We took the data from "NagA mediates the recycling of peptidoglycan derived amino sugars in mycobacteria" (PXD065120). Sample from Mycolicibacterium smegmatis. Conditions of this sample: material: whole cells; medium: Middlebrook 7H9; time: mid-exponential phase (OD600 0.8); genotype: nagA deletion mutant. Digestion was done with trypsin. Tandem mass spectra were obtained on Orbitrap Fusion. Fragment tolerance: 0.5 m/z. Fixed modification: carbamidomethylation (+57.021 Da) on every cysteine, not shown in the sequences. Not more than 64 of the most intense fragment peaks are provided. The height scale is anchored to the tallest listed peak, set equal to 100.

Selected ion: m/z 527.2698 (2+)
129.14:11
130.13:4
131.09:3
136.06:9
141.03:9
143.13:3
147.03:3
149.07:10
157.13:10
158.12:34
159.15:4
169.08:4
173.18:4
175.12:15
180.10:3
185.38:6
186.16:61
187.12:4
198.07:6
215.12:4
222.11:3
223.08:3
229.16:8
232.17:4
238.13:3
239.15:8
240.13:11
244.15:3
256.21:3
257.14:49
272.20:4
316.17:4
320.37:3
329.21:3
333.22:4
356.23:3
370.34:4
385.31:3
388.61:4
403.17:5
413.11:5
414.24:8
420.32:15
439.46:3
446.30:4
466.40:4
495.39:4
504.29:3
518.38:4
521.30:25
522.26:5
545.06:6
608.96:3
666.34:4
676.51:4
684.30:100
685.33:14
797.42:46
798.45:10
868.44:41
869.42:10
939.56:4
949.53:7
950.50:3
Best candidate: NAAIYTSTGR - 99%
Modified residues: none; Molecular formula: C44H72N14O16; Calculated mass: 1052.5251 Da; Mass error: -0.0 ppm; Explained intensity: 76%; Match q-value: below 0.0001; Protein match: Queuine tRNA-ribosyltransferase (tgt, A0R5U3); Position in protein: 317-326
Matched peaks: 136.06 immonium Y, 157.13 y1-H2O, 158.12 a2, 169.08 b2-NH3, 175.12 y1, 186.16 b2, 215.12 y2-NH3, 229.16 a3, 232.17 y2, 239.15 b3-H2O, 240.13 b3-NH3, 257.14 b3, 316.17 y3-NH3, 333.22 y3, 370.34 b4, 403.17 y4-NH3, 420.32 y4, 504.29 y5-NH3, 521.30 y5, 522.26 y5 M+1, 666.34 y6-H2O, 684.30 y6, 685.33 y6 M+1, 797.42 y7, 798.45 y7 M+1, 868.44 y8, 869.42 y8 M+1, 939.56 y9